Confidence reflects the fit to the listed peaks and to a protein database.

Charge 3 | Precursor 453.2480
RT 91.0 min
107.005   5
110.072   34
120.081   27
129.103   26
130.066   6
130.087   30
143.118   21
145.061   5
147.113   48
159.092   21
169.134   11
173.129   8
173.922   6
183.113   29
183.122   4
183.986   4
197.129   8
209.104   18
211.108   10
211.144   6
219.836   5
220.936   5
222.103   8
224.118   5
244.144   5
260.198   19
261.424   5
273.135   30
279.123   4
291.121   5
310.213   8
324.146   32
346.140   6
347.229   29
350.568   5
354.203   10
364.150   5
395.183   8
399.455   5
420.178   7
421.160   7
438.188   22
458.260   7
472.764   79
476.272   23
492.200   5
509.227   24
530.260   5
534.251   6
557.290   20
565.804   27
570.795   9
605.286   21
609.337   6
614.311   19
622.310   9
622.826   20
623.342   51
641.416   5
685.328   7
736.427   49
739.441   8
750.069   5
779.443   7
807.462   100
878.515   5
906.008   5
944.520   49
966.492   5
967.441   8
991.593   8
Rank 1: LNWHALFESIK [very high, 99%]
Bond coverage: 10 of 10; Protein: Keratinocyte differentiation-associated protein (KRTDAP, P60985); Location: 64-74; Precursor neutral mass: 1356.722 Da
Assigned peaks:
y1 +K: 147.113
y2 +I: 260.198
y3 +S: 347.229
y4 +E: 476.272
y5 +F: 623.342
y6 +L: 736.427
y7 +A: 807.462
y8 +H: 944.520
y8(2+): 472.764
y9(2+) +W: 565.804
y10(2+) +N: 622.826
b5: 622.310
y1-18: 129.103
y1-17: 130.087
y4-18: 458.260
y9-17(2+): 557.290
y10-17(2+): 614.311
b2-17: 211.108
b4-17: 534.251
b5-17: 605.286
internal HA: 209.104
internal WH: 324.146
internal FES-18: 346.140
internal FES: 364.150
internal WHA: 395.183
internal NWH: 438.188
internal NWHA: 509.227
immonium H: 110.072
immonium F: 120.081
immonium W: 159.092

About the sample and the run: Species sampled: Homo sapiens. Conditions of this sample: material: saliva; clinical group: healthy. The spectra were recorded with HCD fragmentation.